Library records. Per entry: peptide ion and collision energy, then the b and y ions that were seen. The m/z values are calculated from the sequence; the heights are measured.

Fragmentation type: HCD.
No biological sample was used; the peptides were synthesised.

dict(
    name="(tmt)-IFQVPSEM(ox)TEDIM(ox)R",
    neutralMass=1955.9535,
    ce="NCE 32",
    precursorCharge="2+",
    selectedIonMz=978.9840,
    peaks={1635.814: (1, "b12"), 1614.714: (4, "y13"), 1522.730: (7, "b11"), 1467.645: (2, "y12"), 1407.703: (2, "b10"), 1278.660: (1, "b9"), 1240.518: (15, "y10"), 1030.577: (11, "b7"), 927.391: (1, "y7"), 901.534: (4, "b6"), 814.502: (1, "b5"), 780.356: (2, "y6"), 717.450: (100, "b4"), 679.308: (4, "y5"), 620.763: (1, "y10++"), 618.381: (94, "b3"), 550.265: (5, "y4"), 490.323: (32, "b2"), 435.238: (21, "y3"), 343.254: (61, "b1"), 322.154: (1, "y2"), 175.119: (15, "y1")}
)

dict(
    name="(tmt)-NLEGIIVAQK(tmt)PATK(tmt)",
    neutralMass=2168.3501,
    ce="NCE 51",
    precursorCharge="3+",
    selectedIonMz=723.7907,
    peaks={1039.635: (2, "b8"), 968.598: (5, "b7"), 869.529: (16, "b6"), 756.445: (40, "b5"), 645.413: (34, "y4"), 643.361: (87, "b4"), 601.387: (2, "y7++"), 586.340: (43, "b3"), 548.361: (9, "y3"), 477.323: (19, "y2"), 457.297: (32, "b2"), 376.276: (26, "y1"), 344.213: (100, "b1"), 323.210: (3, "y4++")}
)

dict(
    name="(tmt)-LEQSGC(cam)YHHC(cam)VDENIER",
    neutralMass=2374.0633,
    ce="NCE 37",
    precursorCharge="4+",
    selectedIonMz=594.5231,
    peaks={1308.575: (5, "y10"), 1204.562: (8, "b8"), 1171.516: (34, "y9"), 1067.503: (8, "b7"), 1034.457: (32, "y8"), 979.920: (5, "b14++"), 904.440: (8, "b6"), 888.365: (16, "y14++"), 874.427: (16, "y7"), 858.377: (11, "b12++"), 844.849: (21, "y13++"), 816.338: (13, "y12++"), 775.358: (53, "y6"), 751.329: (11, "b10++"), 744.409: (13, "b5"), 736.323: (5, "y11++"), 687.387: (8, "b4"), 671.314: (18, "b9++"), 660.331: (39, "y5"), 654.791: (13, "y10++"), 602.785: (11, "b8++"), 600.355: (50, "b3"), 586.262: (18, "y9++"), 531.289: (37, "y4"), 501.222: (3, "b10+++"), 472.297: (100, "b2"), 417.246: (21, "y3"), 343.254: (45, "b1"), 304.162: (29, "y2"), 175.119: (68, "y1")}
)

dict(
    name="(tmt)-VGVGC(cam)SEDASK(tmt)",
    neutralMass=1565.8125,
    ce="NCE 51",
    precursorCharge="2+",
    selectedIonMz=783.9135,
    peaks={1033.482: (5, "b8"), 918.455: (1, "b7"), 865.446: (1, "y6"), 789.413: (3, "b6"), 778.414: (1, "y5"), 702.381: (5, "b5"), 649.372: (5, "y4"), 542.350: (15, "b4"), 534.345: (21, "y3"), 485.328: (21, "b3"), 463.308: (18, "y2"), 386.260: (100, "b2"), 376.276: (27, "y1"), 329.239: (66, "b1")}
)

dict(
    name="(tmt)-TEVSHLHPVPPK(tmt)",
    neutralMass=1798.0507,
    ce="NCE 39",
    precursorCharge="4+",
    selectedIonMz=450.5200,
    peaks={896.504: (30, "b6"), 783.420: (28, "b5"), 646.361: (23, "b4"), 570.381: (23, "y3"), 565.811: (3, "b8++"), 559.329: (11, "b3"), 517.285: (30, "b7++"), 473.328: (100, "y2"), 460.260: (17, "b2"), 448.756: (12, "b6++"), 392.214: (26, "b5++"), 376.276: (45, "y1"), 345.192: (3, "b7+++"), 331.218: (3, "b1"), 285.694: (48, "y3++"), 237.168: (27, "y2++")}
)

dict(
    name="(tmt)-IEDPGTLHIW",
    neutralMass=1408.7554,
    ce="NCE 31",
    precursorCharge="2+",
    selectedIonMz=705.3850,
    peaks={1092.589: (8, "b8"), 955.530: (100, "b7"), 842.446: (32, "b6"), 823.446: (18, "y7"), 741.398: (5, "b5"), 603.340: (20, "b9++"), 587.324: (73, "b3"), 568.324: (1, "y4"), 546.798: (77, "b8++"), 472.297: (3, "b2"), 455.240: (10, "y3"), 343.254: (2, "b1"), 318.181: (6, "y2"), 205.097: (3, "y1")}
)

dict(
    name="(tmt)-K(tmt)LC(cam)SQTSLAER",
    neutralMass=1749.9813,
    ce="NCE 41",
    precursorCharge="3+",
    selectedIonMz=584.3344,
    peaks={1263.713: (2, "b7"), 1164.568: (21, "y10"), 1075.633: (2, "b5"), 1051.484: (18, "y9"), 947.575: (3, "b4"), 891.453: (19, "y8"), 860.543: (1, "b3"), 804.421: (10, "y7"), 788.942: (14, "b10++"), 724.421: (11, "b9++"), 700.512: (2, "b2"), 688.902: (16, "b8++"), 676.362: (19, "y6"), 632.360: (54, "b7++"), 588.844: (37, "b6++"), 587.428: (8, "b1"), 575.315: (19, "y5"), 538.320: (35, "b5++"), 488.283: (8, "y4"), 474.291: (15, "b4++"), 430.775: (21, "b3++"), 375.199: (10, "y3"), 350.760: (12, "b2++"), 304.162: (6, "y2"), 294.218: (20, "b1++"), 175.119: (100, "y1")}
)

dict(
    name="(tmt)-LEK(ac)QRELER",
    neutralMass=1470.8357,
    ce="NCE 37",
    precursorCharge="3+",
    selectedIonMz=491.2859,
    peaks={770.461: (6, "b4"), 649.369: (80, "b8++"), 642.402: (16, "b3"), 584.848: (22, "b7++"), 565.302: (10, "y8++"), 546.288: (22, "y4"), 528.306: (30, "b6++"), 500.780: (25, "y7++"), 472.297: (31, "b2"), 463.785: (12, "b5++"), 417.246: (20, "y3"), 415.728: (1, "y6++"), 351.698: (2, "y5++"), 343.254: (13, "b1"), 321.705: (5, "b3++"), 304.162: (8, "y2"), 175.119: (100, "y1")}
)

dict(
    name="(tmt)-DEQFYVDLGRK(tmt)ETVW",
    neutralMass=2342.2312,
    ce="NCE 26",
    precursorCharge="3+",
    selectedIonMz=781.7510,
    peaks={1126.525: (15, "b7"), 1000.028: (3, "y14++"), 935.507: (3, "y13++"), 871.477: (1, "y12++"), 797.943: (1, "y11++"), 749.367: (3, "b4"), 726.870: (2, "b10++"), 666.877: (2, "y9++"), 609.364: (100, "y8++"), 602.298: (2, "b3"), 552.822: (1, "y7++"), 474.240: (3, "b2"), 345.197: (6, "b1"), 304.166: (1, "y2"), 205.097: (2, "y1")}
)